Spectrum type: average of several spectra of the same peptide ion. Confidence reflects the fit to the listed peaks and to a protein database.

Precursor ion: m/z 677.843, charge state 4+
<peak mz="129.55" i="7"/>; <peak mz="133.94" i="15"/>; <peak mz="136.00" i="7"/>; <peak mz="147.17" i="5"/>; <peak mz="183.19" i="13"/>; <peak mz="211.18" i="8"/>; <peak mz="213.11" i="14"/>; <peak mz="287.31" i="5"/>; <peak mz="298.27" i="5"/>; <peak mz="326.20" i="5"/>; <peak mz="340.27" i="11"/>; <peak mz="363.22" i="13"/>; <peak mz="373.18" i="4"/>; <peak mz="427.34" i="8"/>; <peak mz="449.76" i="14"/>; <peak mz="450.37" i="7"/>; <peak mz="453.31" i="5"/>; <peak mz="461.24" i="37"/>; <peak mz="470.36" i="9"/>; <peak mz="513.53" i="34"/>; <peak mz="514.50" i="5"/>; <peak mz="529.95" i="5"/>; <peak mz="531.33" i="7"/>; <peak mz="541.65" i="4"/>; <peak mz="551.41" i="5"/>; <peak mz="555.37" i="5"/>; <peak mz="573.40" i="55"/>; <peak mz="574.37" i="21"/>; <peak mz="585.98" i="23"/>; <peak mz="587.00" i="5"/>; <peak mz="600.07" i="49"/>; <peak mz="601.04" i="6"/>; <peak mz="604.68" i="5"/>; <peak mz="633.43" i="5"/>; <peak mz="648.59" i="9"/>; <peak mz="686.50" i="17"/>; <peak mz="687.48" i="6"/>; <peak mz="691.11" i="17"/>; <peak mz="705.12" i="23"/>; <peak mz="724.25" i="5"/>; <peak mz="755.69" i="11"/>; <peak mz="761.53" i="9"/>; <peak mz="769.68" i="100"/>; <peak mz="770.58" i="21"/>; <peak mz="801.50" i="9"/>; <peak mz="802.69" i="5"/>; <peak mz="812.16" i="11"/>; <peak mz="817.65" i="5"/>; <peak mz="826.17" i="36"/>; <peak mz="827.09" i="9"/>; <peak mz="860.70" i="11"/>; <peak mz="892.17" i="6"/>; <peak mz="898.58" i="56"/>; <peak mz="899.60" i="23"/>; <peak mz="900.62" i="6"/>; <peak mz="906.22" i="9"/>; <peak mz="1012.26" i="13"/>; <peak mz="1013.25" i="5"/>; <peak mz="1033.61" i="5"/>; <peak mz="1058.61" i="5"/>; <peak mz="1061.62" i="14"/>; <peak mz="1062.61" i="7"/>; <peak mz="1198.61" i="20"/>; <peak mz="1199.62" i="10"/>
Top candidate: REALYQHYHPIEIC(cam)PDIPLSEK [99%]
Mods: carbamidomethylation on C14
Theoretical neutral mass: 2707.3428 Da
Intensity explained: 66%
Bond coverage: 15 of 21
Order taken from the database: R1-L4, H7-Y8, C14-P15, P18-L19
Annotation:
147.17: y1
287.31: y5^2
340.27: b3-NH3
363.22: y3
449.76: b7^2 or y8^2
453.31: b4-NH3
470.36: b4
513.53: b12^3
529.95: y9^2
531.33: b8^2
555.37: y5-H2O
573.40: y5
574.37: y5+i
600.07: b9^2
633.43: b5
648.59: b10^2
686.50: y6
687.48: y6+i
705.12: b11^2
761.53: b6
769.68: b12^2
801.50: y7
802.69: y7+i
812.16: b20^3
826.17: b13^2
898.58: y8 or b7
906.22: y15^2 or b14^2
1012.26: b16^2
1033.61: a8
1058.61: y9
1061.62: b8
1062.61: b8+i
1198.61: b9
1199.62: b9+i

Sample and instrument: The biological material was derived from Zea mays. Ions fragmented via HCD. Fragment masses are of low resolution, good to about 0.5 m/z.